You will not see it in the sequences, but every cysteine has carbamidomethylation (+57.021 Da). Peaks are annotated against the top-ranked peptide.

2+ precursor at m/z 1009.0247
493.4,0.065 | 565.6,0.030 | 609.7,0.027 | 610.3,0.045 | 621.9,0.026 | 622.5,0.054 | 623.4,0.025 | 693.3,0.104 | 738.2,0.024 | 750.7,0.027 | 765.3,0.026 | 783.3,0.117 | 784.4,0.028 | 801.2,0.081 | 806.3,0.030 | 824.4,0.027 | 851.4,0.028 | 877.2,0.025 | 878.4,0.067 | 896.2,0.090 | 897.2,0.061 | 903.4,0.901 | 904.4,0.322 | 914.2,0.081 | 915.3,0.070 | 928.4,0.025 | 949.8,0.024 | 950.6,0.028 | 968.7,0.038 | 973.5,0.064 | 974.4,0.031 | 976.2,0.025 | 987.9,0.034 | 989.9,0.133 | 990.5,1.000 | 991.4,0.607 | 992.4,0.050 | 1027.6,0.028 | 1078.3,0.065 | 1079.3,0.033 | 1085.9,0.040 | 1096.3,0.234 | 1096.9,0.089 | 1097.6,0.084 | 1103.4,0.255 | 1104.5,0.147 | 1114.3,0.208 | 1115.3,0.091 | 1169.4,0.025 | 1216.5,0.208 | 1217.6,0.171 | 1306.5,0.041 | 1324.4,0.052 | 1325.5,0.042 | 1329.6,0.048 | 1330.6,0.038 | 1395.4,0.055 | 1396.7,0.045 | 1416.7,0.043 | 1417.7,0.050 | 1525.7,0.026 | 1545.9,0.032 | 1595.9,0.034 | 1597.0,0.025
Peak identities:
990.5  y9
903.4  y8
991.4  y9 13C
904.4  y8 13C
1103.4  y10
1114.3  b12
1216.5  y11
1217.6  y11 13C
1104.5  y10 13C
783.3  b9-H2O
693.3  y6
1115.3  b12 13C
896.2  b10-H2O
1097.6  b12-NH3
801.2  b9
914.2  b10
897.2  b10-H2O 13C
1329.6  y12
1416.7  y13
1306.5  b14-H2O
1330.6  y12 13C
1595.9  b17
806.3  y7
1027.6  b11
1597.0  b17 13C
Peptide call: GGATSVQSLLLSPLAEACSR
Match confidence: high, 99%
Alternatives: none found
Modified residues: only the fixed ones | Formula: C84H145N25O30S | Calculated monoisotopic mass: 2016.0310 Da | Precursor mass error: +1.9 ppm | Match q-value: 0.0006 | Taxon: Oryza sativa | Precursor neutral mass: 2016.035 Da | Stretches of unproven order: G1-Q7, A15-A17, C18-R20

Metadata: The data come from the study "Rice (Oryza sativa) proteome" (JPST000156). The specimen is from Oryza sativa. The sample: material: undifferentiated cultured cells; extract: tryptic digest; fraction: IEF fraction 4. enzyme=trypsin. MS/MS acquired on LTQ Orbitrap. MS2 resolution: low (0.5 m/z tolerance).